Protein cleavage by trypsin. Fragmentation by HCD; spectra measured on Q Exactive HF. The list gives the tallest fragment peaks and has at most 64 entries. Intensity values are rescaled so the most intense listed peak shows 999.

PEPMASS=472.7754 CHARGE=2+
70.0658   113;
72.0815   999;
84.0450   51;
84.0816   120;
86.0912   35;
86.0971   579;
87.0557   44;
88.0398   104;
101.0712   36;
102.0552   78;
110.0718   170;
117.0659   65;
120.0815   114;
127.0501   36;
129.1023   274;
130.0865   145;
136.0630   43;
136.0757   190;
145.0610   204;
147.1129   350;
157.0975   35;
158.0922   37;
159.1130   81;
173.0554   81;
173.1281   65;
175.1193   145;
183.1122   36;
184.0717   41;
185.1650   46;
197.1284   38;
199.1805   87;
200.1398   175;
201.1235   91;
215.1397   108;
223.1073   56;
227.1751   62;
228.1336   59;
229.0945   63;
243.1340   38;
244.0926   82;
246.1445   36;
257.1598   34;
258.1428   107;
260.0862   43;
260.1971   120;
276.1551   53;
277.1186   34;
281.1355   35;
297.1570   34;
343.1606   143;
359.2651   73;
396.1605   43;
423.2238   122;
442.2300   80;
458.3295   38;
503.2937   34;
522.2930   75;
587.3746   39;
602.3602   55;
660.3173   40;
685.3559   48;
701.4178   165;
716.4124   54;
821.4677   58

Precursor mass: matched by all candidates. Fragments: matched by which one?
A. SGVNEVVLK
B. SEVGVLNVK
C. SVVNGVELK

A (SGVNEVVLK). b and y ions matched: 8 for A, 1 for B and 3 for C.

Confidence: 0.99
Explained peaks:
  72.0815 Imm-V
  84.0450 Imm-E-18
  84.0816 Imm-K-17
  86.0971 Imm-L/I
  87.0557 Imm-N
  102.0552 Imm-E
  117.0659 a2
  127.0501 b2-18
  129.1023 y1-18
  130.0865 y1-17
  145.0610 b2
  147.1129 y1
  157.0975 internal-GV
  244.0926 internal-NE
  260.1971 y2
  343.1606 internal-VNE
  359.2651 y3
  442.2300 internal-VNEV
  458.3295 y4
  587.3746 y5
  685.3559 b7
  701.4178 y6